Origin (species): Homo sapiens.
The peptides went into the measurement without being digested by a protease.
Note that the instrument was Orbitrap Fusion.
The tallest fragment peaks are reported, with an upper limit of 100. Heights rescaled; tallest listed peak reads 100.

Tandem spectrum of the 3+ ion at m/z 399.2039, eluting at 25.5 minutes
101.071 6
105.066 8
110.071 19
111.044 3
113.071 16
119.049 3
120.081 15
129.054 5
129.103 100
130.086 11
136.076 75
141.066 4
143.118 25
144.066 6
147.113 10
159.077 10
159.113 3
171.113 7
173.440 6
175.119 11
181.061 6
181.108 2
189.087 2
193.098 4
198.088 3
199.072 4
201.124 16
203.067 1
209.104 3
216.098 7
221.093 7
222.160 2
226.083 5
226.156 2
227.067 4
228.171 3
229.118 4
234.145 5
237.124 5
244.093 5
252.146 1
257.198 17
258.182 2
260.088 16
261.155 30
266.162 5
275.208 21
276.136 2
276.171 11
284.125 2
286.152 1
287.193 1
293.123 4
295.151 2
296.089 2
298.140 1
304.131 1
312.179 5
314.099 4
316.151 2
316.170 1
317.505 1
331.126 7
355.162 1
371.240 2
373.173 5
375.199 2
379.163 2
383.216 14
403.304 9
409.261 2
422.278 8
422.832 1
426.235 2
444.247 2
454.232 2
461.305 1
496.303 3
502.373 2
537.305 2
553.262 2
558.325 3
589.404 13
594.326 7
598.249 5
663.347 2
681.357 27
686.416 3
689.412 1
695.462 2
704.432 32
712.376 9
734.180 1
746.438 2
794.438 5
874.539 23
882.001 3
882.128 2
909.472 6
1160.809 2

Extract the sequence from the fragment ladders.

At charge 3+, a precursor m/z of 399.2039 gives a neutral mass of 1194.590 Da.

y fragments, read from the C-terminus, starting with one water and one proton (19.018):
y1 147.113: +128.095 = K
y2 275.208: +128.095 = K
y3 422.278: +147.070 = F
y4 537.305: +115.027 = D
y5 594.326: +57.021 = G
y6 681.357: +87.031 = S
y7 794.438: +113.081 = L/I
y8 909.472: +115.034 = D
MH+ exceeds the last y ion by 286.13, corresponding to residues left unassigned

Together the steps give <gap 286.13>DLSGDFKK, with each open stretch written as its mass. Read L as L or I.

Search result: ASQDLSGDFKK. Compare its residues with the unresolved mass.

286.13 = ASQ (calculated 286.128)
Total: 1194.588 Da calculated, 1194.590 Da from the precursor.

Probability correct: 99%
Fragment ions:
- 101.071: Q immonium
- 120.081: F immonium
- 129.103: y1-H2O
- 130.086: y1-NH3
- 141.066: b2-H2O
- 147.113: y1
- 159.077: b2
- 257.198: y2-H2O
- 258.182: y2-NH3
- 275.208: y2
- 422.278: y3
- 537.305: y4
- 594.326: y5
- 663.347: y6-H2O
- 681.357: y6
- 794.438: y7
- 909.472: y8
Probable co-eluting peptide: GTYGLDSVKKK (3+, m/z 399.23): b4 379.163, y3 403.304, y4 502.373, y5 589.404, y6 704.432, y8 874.539